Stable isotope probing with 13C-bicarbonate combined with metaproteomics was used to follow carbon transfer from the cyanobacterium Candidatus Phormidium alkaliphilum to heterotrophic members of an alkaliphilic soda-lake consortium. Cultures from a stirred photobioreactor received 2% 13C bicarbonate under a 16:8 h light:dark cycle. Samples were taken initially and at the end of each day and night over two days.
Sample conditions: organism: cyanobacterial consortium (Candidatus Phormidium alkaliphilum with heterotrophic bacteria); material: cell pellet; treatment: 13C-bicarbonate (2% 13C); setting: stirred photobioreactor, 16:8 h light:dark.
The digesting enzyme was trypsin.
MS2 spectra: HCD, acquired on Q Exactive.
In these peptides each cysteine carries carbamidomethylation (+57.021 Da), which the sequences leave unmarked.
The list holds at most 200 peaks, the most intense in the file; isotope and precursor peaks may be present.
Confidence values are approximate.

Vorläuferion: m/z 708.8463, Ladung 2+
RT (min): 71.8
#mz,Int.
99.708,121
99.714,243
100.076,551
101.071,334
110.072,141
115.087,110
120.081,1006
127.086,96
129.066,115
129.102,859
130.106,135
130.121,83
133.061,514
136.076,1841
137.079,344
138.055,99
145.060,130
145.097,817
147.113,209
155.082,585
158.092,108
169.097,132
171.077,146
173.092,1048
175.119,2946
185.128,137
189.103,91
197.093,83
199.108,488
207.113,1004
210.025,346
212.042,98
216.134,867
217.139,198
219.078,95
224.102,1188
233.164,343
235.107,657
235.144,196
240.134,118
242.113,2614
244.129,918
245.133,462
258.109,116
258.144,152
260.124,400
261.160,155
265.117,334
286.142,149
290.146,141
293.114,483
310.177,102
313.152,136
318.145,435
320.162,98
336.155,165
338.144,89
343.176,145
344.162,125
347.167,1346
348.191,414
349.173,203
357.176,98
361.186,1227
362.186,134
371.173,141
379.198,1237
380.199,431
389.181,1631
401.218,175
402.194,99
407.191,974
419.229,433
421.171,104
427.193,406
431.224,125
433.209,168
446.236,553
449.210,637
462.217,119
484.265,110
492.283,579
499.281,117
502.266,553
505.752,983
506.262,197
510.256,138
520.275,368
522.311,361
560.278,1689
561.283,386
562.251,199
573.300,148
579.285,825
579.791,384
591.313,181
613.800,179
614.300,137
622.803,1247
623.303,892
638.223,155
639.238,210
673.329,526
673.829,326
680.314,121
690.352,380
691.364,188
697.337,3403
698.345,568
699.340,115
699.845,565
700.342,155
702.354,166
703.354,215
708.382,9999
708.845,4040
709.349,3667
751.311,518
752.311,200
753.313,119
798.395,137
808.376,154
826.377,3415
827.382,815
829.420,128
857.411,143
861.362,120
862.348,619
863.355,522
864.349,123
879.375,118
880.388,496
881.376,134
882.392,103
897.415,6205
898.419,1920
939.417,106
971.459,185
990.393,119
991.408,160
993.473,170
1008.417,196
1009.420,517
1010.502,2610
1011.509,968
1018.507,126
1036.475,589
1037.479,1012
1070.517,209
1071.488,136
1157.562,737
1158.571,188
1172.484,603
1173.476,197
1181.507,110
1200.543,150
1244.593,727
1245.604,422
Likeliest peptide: not identified
Precursor neutral mass: 1415.678 Da